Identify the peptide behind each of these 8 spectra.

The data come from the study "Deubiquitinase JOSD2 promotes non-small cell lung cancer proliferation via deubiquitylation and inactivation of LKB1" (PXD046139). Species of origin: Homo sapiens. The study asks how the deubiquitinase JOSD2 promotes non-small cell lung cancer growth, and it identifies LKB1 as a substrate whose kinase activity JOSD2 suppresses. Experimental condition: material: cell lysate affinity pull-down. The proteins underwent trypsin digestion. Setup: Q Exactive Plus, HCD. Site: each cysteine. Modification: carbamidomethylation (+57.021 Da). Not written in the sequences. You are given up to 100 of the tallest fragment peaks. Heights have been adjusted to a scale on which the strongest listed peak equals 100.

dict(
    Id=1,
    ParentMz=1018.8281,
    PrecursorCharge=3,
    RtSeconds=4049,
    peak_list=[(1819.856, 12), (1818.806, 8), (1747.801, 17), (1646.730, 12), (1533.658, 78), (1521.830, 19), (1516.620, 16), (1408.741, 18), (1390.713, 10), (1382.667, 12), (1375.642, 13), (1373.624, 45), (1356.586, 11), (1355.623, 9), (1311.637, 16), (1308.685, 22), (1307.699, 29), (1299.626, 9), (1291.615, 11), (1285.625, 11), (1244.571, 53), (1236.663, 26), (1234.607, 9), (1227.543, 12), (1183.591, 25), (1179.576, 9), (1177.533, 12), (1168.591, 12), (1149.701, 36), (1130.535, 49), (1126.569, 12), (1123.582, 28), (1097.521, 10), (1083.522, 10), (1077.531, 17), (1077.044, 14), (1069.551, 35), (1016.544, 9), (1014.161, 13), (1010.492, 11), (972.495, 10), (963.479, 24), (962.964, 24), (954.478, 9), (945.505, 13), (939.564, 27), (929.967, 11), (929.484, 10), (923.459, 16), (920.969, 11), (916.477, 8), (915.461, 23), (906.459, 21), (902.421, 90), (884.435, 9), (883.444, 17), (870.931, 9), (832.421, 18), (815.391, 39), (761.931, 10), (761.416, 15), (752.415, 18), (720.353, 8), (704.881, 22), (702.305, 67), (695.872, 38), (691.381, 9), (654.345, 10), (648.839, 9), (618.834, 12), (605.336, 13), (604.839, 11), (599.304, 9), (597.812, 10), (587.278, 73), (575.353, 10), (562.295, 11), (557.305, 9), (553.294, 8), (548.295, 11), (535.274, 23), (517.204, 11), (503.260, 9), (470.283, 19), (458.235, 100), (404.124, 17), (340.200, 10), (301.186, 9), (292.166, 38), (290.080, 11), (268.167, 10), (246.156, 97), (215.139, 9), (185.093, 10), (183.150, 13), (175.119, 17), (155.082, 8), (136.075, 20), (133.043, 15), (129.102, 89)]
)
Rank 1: KYPNKYESIIATLCENLDSLDEPDAR
Match probability: 99%
Alternative assignments: -
Marked peaks: 458.235: y4, 246.156: y2, 902.421: y8, 1533.658: y13, 587.278: y5, 702.305: y6, 1244.571: y11, 1130.535: y10, 1373.624: y12, 815.391: y7, 292.166: b2, 695.872: b12-H2O++, 1307.699: b11, 1123.582: b9, 1236.663: b10, 962.964: b16++, 704.881: b12++, 136.075: imm(Y), 1521.830: b13, 832.421: b14-H2O++, 1408.741: b12, 752.415: b13-H2O++, 175.119: y1, 1747.801: y15, 404.124: internal-CEN, 1516.620: y13-NH3, 923.459: b7, 761.416: b13++, 133.043: imm(C(cam)), 1077.044: b18++, 1227.543: y11-NH3, 1646.730: y14, 1168.591: b20-NH3++, 618.834: b10++, 562.295: b9++, 517.204: internal-LCEN, 290.080: internal-CE, 1010.492: b8, 1356.586: y12-NH3, 654.345: b11++, 340.200: internal-PNK, 954.478: b16-NH3++, 503.260: b4, 1234.607: b21++, 215.139: internal-TL, 1355.623: y12-H2O, 553.294: b9-H2O++, 1818.806: y16

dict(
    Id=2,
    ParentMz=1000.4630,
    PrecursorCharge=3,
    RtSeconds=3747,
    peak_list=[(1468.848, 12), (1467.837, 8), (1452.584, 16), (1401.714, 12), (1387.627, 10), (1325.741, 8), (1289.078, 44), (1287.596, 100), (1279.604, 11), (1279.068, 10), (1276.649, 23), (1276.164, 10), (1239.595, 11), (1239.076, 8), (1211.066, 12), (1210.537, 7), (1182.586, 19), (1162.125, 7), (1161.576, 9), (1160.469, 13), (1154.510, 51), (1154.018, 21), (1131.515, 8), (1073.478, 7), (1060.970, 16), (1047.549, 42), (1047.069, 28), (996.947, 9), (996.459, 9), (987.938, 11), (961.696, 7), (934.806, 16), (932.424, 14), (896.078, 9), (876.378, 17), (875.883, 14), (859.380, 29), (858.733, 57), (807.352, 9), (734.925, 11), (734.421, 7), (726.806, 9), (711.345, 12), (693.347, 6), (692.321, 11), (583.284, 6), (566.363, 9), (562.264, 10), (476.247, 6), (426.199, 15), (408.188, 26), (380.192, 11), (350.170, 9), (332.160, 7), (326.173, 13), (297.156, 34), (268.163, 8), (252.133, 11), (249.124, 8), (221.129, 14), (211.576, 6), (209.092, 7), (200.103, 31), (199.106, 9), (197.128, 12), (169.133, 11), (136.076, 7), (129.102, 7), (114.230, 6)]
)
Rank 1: EPAQPGLWEQLGQLYESEHDSEEATR
Match probability: 99%
Alternative assignments: -
Marked peaks: 1287.596: y22++, 1154.510: b20++, 297.156: internal-PAQ, 408.188: b4-H2O, 1154.018: y19++, 876.378: y15++ 13C, 1452.584: y12, 1060.970: y18++, 426.199: b4, 932.424: y16++, 875.883: y15++, 1160.469: y10, 711.345: internal-PGLWEQ, 987.938: y17-NH3++, 692.321: y6, 1279.068: y22-NH3++, 562.264: b6-H2O, 807.352: y7, 199.106: a2, 996.459: y17++, 726.806: y12++, 1239.076: y21++, 136.076: imm(Y), 1210.537: y20++, 209.092: b2-H2O, 693.347: b7, 583.284: internal-PGLWE, 476.247: y4

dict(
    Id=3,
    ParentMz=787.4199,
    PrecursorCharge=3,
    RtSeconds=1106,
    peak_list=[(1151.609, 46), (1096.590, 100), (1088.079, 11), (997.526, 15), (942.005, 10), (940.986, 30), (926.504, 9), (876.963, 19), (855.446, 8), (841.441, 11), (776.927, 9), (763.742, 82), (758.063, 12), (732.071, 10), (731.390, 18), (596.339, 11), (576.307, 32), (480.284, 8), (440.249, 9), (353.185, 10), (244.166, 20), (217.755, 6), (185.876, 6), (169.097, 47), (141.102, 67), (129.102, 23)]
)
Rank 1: APPTLQAETATKPQATSAPSPAPK
Match probability: 90%
Alternative assignments: -
Marked peaks: 1096.590: y22++, 763.742: y23+++, 141.102: a2, 169.097: b2, 1151.609: y12, 576.307: y12++, 940.986: y19++, 129.102: y1-H2O, 244.166: y2, 876.963: y18++, 731.390: y22+++, 997.526: y20++, 841.441: y17++, 1088.079: y22-NH3++, 596.339: y6, 353.185: internal-APSP, 776.927: y16++, 926.504: y10, 440.249: internal-PTLQ, 480.284: b5, 855.446: y9

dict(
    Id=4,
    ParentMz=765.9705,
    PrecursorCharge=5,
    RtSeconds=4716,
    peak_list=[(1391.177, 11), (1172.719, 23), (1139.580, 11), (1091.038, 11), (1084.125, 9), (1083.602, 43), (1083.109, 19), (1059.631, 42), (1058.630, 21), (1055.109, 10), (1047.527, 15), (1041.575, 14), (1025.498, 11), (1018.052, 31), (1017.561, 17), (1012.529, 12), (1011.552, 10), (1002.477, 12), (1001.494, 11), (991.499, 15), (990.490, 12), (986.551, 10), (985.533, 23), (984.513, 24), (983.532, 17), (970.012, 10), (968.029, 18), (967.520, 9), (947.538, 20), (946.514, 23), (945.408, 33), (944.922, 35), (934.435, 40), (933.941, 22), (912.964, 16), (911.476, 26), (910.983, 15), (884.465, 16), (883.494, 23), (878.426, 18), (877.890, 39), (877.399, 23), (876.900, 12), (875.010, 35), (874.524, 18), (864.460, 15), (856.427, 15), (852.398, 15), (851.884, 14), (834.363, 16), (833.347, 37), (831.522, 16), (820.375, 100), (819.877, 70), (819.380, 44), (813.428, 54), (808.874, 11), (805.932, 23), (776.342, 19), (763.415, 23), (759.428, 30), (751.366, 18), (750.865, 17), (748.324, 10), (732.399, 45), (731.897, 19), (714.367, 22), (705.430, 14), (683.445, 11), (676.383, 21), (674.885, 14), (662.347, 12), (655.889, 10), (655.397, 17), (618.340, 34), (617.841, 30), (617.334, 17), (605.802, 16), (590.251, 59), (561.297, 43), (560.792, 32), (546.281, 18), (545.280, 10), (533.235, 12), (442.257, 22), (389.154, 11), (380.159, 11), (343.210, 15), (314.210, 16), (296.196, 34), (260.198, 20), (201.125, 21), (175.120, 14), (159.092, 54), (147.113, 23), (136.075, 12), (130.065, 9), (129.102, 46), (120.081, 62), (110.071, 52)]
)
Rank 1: IMRPTDVPDQGLLCDLLWSDPDKDVLGWGENDR
Match probability: 99%
Alternative assignments: -
Marked peaks: 590.251: y5, 813.428: b7, 159.092: imm(W), 934.435: y24+++, 833.347: y7, 944.922: y16++, 714.367: b6, 201.125: b3++, 776.342: y6, 751.366: y13++ 13C, 750.865: y13++, 912.964: b16++, 605.802: b11++, 856.427: b15++, 851.884: y15++, 175.120: y1, 662.347: b12++, 533.235: y4, 1025.498: b9, 380.159: y6-NH3++, 1001.494: y17++, 389.154: internal-LCD, 1391.177: b24++

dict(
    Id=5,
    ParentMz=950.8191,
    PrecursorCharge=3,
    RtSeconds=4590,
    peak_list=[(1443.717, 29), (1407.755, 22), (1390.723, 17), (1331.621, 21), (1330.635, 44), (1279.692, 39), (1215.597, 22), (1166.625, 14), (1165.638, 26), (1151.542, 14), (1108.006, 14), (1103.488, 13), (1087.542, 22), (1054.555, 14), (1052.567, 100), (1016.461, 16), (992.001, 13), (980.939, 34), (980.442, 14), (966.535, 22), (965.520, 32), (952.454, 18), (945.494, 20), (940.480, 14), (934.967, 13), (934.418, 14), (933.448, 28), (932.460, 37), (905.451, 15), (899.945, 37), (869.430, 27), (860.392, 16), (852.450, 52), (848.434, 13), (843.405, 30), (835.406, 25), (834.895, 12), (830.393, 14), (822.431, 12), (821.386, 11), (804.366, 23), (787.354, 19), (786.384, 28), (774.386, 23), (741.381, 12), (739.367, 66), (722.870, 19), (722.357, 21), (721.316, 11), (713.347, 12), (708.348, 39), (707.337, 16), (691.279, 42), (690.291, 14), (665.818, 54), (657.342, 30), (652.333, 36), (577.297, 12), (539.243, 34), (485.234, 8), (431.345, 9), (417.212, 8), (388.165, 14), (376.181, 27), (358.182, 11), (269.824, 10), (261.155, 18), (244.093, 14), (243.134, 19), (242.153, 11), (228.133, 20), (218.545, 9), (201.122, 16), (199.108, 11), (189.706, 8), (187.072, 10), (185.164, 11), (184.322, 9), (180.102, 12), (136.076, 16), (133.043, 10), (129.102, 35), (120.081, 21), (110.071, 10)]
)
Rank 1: INCIRPDAFQDLQNLSLLSLYDNK
Match probability: 99%
Alternative assignments: -
Marked peaks: 1052.567: y9, 739.367: y6, 665.818: b11++, 852.450: y7, 1330.635: b11, 1279.692: y11, 899.945: b15++, 652.333: y5, 129.102: y1-H2O, 539.243: y4, 965.520: y8, 843.405: b14++, 657.342: b5, 1443.717: b12, 786.384: b13++, 376.181: y3, 869.430: b7, 1165.638: y10, 835.406: y7-NH3, 1215.597: b10, 1087.542: b9, 1407.755: y12, 120.081: imm(F), 722.357: b12++, 228.133: b2, 261.155: y2, 1390.723: y12-NH3, 201.122: internal-LS, 136.076: imm(Y), 388.165: b3, 244.093: internal-QD, 940.480: b8, 934.967: b16-NH3++, 834.895: b14-NH3++, 713.347: b12-H2O++, 242.153: internal-LQ, 187.072: internal-DA, 133.043: imm(C(cam)), 485.234: internal-QDLQ

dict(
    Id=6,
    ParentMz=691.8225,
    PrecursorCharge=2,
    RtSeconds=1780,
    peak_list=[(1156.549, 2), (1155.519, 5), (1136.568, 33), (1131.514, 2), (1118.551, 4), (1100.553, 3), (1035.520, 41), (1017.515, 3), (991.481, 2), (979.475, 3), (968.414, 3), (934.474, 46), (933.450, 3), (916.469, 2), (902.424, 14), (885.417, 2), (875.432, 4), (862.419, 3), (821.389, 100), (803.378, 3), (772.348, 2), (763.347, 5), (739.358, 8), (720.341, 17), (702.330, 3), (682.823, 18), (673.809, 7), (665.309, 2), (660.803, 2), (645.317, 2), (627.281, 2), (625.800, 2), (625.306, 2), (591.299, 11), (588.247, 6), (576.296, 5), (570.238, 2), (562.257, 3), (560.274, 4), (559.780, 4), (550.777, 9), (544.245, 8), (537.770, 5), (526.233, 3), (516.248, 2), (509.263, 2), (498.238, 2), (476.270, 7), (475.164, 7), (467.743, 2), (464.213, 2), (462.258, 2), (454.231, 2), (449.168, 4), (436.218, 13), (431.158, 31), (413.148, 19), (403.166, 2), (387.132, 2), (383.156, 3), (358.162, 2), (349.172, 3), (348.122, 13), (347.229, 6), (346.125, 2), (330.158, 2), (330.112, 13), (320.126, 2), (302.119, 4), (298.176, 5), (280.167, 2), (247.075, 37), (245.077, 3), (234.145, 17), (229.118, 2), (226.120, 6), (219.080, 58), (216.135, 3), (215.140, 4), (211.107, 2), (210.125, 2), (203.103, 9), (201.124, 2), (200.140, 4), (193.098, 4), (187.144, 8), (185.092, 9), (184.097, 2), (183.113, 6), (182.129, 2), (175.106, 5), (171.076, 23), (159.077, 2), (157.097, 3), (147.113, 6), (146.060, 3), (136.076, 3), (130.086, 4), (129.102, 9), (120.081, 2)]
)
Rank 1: DMTTITEDEISK
Match probability: 99%
Alternative assignments: -
Marked peaks: 821.389: y7, 219.080: a2, 934.474: y8, 1035.520: y9, 247.075: b2, 1136.568: y10, 431.158: b4-H2O, 682.823: precursor-H2O++, 720.341: y6, 234.145: y2, 330.112: b3-H2O, 348.122: b3, 591.299: y5, 203.103: internal-TT, 129.102: y1-H2O, 185.092: internal-TT-H2O, 187.144: internal-TI-CO, 544.245: b5-H2O, 475.164: internal-TEDE, 476.270: y4, 147.113: y1, 183.113: internal-IS-H2O, 347.229: y3, 175.106: internal-TT-CO, 130.086: y1-NH3, 560.274: y10-NH3++, 215.140: internal-TI, 559.780: y10-H2O++, 1118.551: y10-H2O, 449.168: b4, 1017.515: y9-H2O, 216.135: y2-H2O, 803.378: y7-H2O, 245.077: internal-ED, 702.330: y6-H2O, 562.257: b5, 358.162: internal-DEI, 201.124: internal-IS, 509.263: y9-H2O++, 346.125: internal-TED, 916.469: y8-H2O, 625.306: y11-H2O++, 320.126: a3, 467.743: y8++, 625.800: y11-NH3++

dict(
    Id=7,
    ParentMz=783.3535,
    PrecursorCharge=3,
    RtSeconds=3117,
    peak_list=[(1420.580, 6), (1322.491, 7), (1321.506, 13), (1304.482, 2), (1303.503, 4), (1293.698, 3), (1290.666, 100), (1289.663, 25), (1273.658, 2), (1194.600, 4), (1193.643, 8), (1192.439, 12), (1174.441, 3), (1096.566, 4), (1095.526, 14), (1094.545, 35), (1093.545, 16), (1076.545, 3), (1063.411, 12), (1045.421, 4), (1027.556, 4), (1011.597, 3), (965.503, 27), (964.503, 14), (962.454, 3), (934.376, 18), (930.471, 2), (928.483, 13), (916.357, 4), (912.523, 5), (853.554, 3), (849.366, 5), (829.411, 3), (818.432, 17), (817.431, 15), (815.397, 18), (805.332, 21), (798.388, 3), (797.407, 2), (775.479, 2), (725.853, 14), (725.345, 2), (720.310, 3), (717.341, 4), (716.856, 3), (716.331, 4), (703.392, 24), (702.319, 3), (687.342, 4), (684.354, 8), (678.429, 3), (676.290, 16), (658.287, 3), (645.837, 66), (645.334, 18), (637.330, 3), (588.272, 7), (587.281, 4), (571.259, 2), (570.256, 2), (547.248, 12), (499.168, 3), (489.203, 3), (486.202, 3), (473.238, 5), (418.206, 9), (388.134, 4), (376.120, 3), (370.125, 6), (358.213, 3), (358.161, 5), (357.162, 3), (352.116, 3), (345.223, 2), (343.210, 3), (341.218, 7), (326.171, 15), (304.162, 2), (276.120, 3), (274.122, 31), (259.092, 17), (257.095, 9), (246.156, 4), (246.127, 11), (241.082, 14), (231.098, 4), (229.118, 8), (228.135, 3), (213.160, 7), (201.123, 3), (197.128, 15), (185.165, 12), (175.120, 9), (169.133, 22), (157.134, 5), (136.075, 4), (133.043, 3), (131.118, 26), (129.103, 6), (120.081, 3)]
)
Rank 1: VIQVDEMIVEEEEEEENER
Match probability: 99%
Alternative assignments: -
Marked peaks: 805.332: y6, 815.397: b7, 934.376: y7, 676.290: y5, 1321.506: y10, 928.483: b8, 547.248: y4, 185.165: a2, 1063.411: y8, 418.206: y3, 175.120: y1, 684.354: b6, 213.160: b2, 341.218: b3, 1420.580: y11, 370.125: internal-EEE-H2O, 358.161: internal-VEE, 1303.503: y10-H2O, 1027.556: b9, 916.357: y7-H2O, 388.134: internal-EEE, 1174.441: y9-H2O, 376.120: internal-DEM, 658.287: y5-H2O, 489.203: internal-DEMI, 1304.482: y10-NH3, 304.162: y2

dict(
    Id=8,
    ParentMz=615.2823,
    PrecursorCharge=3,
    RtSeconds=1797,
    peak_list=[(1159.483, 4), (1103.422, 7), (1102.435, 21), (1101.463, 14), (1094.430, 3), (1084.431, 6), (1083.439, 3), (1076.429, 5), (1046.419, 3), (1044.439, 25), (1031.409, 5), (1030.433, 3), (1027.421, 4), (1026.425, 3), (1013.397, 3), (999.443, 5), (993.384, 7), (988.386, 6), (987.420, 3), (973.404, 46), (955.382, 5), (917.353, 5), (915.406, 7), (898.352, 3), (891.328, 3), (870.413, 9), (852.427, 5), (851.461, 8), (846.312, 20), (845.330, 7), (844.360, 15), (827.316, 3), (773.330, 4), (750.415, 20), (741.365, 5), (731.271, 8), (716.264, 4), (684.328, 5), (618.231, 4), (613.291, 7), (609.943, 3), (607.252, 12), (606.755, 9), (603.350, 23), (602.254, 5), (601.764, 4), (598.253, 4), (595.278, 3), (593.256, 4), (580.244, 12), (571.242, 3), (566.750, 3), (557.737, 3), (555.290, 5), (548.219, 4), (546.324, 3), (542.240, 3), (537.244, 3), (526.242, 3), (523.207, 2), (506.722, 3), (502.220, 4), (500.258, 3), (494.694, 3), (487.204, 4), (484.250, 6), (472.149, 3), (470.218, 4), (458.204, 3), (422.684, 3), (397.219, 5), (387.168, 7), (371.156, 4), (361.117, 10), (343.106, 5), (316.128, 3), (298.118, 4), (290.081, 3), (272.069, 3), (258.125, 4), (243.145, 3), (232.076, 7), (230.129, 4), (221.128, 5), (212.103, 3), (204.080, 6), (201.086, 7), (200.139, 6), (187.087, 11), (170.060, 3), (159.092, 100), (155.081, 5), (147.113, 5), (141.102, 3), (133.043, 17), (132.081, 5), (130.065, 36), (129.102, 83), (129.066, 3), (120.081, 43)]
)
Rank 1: KEENDDDFTFGQSALK
Match probability: 90%
Alternative assignments: -
Marked peaks: 129.102: y1-H2O, 120.081: imm(F), 603.350: y6, 846.312: b7, 750.415: y7, 851.461: y8, 993.384: b8, 1076.429: b9-H2O, 147.113: y1, 598.253: b5-H2O, 1094.430: b9, 546.324: y5